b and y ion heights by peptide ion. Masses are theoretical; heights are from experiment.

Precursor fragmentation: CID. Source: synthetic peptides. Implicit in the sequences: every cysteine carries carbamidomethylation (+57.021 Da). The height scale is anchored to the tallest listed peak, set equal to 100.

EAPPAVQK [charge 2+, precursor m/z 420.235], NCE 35
147.113,3 (y1+); 201.087,2 (b2+); 275.171,15 (y2+); 320.195,100 (y6++); 374.240,4 (y3+)
395.193,1 (b4+); 445.277,5 (y4+); 542.330,16 (y5+); 565.298,2 (b6+); 639.382,10 (y6+)

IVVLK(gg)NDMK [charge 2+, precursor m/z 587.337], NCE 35
312.228,63 (b3+); 334.229,1 (b5++); 375.184,2 (y5++); 391.250,1 (b6++); 393.180,11 (y3+)
425.312,28 (b4+); 431.726,37 (y6++); 481.260,3 (y7++); 507.223,75 (y4+); 514.284,5 (b8++)
530.795,100 (y8++); 667.450,10 (b5+); 749.361,87 (y5+); 781.493,2 (b6+); 862.445,66 (y6+)
896.520,2 (b7+); 1027.560,19 (b8+); 1060.582,3 (y8+)

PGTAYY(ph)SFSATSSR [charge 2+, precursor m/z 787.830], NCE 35
256.129,8 (b3+); 262.151,3 (y2+); 327.166,14 (b4+); 349.183,16 (y3+); 450.231,30 (y4+)
490.230,12 (b5+); 521.268,28 (y5+); 543.219,2 (y9++); 608.300,50 (y6+); 624.750,16 (y10++)
660.269,6 (y11++); 710.793,6 (y12++); 733.259,22 (b6+); 739.303,19 (y13++); 755.368,31 (y7+)
820.291,5 (b7+); 842.400,63 (y8+); 967.360,6 (b8+); 1054.392,6 (b9+); 1085.430,88 (y9+)
1125.429,5 (b10+); 1226.477,4 (b11+); 1248.493,100 (y10+); 1319.530,36 (y11+); 1420.578,4 (y12+)
1477.599,4 (y13+)

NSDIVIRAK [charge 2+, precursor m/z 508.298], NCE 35
147.113,1 (y1+); 202.082,33 (b2+); 218.150,5 (y2+); 244.171,3 (y4++); 293.705,1 (y5++)
317.109,43 (b3+); 350.247,12 (y6++); 374.251,31 (y3+); 399.727,13 (b7++); 407.761,26 (y7++)
430.193,32 (b4+); 435.246,7 (b8++); 451.277,47 (y8++); 487.335,66 (y4+); 529.262,11 (b5+)
586.404,100 (y5+); 642.346,9 (b6+); 699.488,49 (y6+); 798.447,10 (b7+); 814.515,30 (y7+)
869.484,12 (b8+); 901.547,3 (y8+)

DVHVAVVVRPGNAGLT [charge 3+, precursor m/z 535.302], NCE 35
215.103,2 (b2+); 352.162,4 (b3+); 451.230,3 (b4+); 488.290,8 (b9++); 621.336,1 (b6+)
622.349,2 (b12++); 629.325,4 (y7+); 657.867,3 (b13++); 686.378,20 (b14++); 742.920,100 (b15++)
975.573,2 (b9+)

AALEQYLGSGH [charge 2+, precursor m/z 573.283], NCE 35
213.098,8 (y2+); 256.166,14 (b3+); 300.130,17 (y3+); 357.152,100 (y4+); 381.182,4 (y7++)
385.208,23 (b4+); 445.704,3 (y8++); 470.236,50 (y5+); 502.246,84 (y9++); 513.267,24 (b5+)
537.764,9 (y10++); 633.299,72 (y6+); 676.330,30 (b6+); 761.358,68 (y7+); 789.414,66 (b7+)
846.436,21 (b8+); 890.400,58 (y8+); 933.468,7 (b9+); 990.489,2 (b10+); 1003.484,15 (y9+)

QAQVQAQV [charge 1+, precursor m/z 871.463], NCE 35
317.182,2 (y3+); 328.162,24 (b3+); 427.230,36 (b4+); 445.241,25 (y4+); 544.309,20 (y5+)
555.289,36 (b5+); 626.326,67 (b6+); 672.367,18 (y6+); 743.405,2 (y7+); 754.384,100 (b7+)

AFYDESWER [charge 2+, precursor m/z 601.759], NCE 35
175.119,2 (y1+); 219.113,18 (b2+); 304.162,8 (y2+); 382.176,9 (b3+); 490.241,15 (y3+)
492.707,46 (y7++); 497.203,9 (b4+); 566.241,12 (y8++); 577.273,26 (y4+); 626.246,10 (b5+)
706.315,18 (y5+); 713.278,7 (b6+); 821.342,45 (y6+); 899.357,5 (b7+); 984.406,100 (y7+)
1028.400,6 (b8+)

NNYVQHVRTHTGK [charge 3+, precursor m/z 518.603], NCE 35
229.093,10 (b2+); 305.182,1 (y3+); 350.198,1 (y6++); 392.156,14 (b3+); 399.733,3 (y7++)
468.262,10 (y8++); 491.225,1 (b4+); 506.260,3 (b8++); 532.291,10 (y9++); 581.826,65 (y10++)
625.313,6 (b10++); 663.357,100 (y11++); 675.837,1 (b11++); 704.347,10 (b12++); 720.379,11 (y12++)

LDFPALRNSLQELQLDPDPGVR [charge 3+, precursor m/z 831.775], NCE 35
428.262,36 (y4+); 498.759,2 (y9++); 543.289,3 (y5+); 544.277,2 (b5+); 555.301,2 (y10++)
619.822,2 (y11++); 628.343,3 (b11++); 640.341,54 (y6+); 657.361,2 (b6+); 683.852,3 (y12++)
692.865,16 (b12++); 740.394,7 (y13++); 749.407,31 (b13++); 755.368,47 (y7+); 783.910,2 (y14++)
813.462,63 (b7+); 868.452,28 (y8+); 869.978,41 (b15++); 918.982,8 (y16++); 927.505,100 (b8+)
976.018,3 (b17++); 996.511,19 (y9+); 1011.042,1 (y18++); 1014.537,1 (b9+); 1033.531,31 (b18++)
1059.569,7 (y19++); 1082.058,2 (b19++); 1109.595,3 (y10+); 1110.568,3 (b20++); 1127.621,5 (b10+)
1133.103,15 (y20++); 1160.103,4 (b21++); 1238.638,2 (y11+); 1255.679,3 (b11+); 1384.722,3 (b12+)
1497.806,5 (b13+)